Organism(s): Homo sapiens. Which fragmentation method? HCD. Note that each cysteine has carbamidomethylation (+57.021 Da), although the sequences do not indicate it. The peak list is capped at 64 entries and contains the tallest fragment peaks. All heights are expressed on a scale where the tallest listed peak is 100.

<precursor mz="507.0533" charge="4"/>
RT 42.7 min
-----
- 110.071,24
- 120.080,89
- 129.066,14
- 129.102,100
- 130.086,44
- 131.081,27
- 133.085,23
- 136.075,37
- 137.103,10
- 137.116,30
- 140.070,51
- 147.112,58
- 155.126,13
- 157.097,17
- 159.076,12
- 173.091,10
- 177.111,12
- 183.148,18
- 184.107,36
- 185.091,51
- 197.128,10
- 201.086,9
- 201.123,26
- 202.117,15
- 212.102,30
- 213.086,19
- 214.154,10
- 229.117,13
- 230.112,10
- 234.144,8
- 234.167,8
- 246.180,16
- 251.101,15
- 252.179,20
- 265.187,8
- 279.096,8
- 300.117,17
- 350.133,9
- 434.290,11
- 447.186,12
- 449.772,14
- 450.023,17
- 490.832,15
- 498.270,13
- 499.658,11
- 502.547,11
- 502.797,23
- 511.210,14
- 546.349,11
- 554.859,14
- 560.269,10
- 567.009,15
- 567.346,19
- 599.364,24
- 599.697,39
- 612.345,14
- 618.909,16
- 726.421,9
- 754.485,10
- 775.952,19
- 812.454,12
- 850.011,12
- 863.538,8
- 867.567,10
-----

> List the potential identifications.
QTPSDFLKQIIGRPVVVK
How sure: 0.99
Other candidates: -

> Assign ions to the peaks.
129.102 -> y1-H2O | 120.080 -> immonium F | 147.112 -> y1 | 130.086 -> y1-NH3 | 599.697 -> y16 3+ M+1 | 212.102 -> b2-H2O | 599.364 -> y16 3+ | 502.797 -> precursor-NH3 4+ | 567.346 -> y15 3+ M+1 | 213.086 -> b2-NH3 | 300.117 -> internal-PSD | 450.023 -> y16 4+ M+1 | 246.180 -> y2 | 618.909 -> y11 2+ | 490.832 -> y9 2+ | 202.117 -> a2 | 567.009 -> y15 3+ | 511.210 -> b5-H2O | 554.859 -> y10 2+ | 449.772 -> y16 4+ | 447.186 -> internal-PSDF | 850.011 -> y15 2+ | 499.658 -> y13 3+ | 434.290 -> y8 2+ | 502.547 -> precursor-H2O 4+ | 546.349 -> y10-NH3 2+ | 230.112 -> b2 | 560.269 -> internal-PSDFL | 867.567 -> y8 | 754.485 -> y7 | 350.133 -> internal-SDF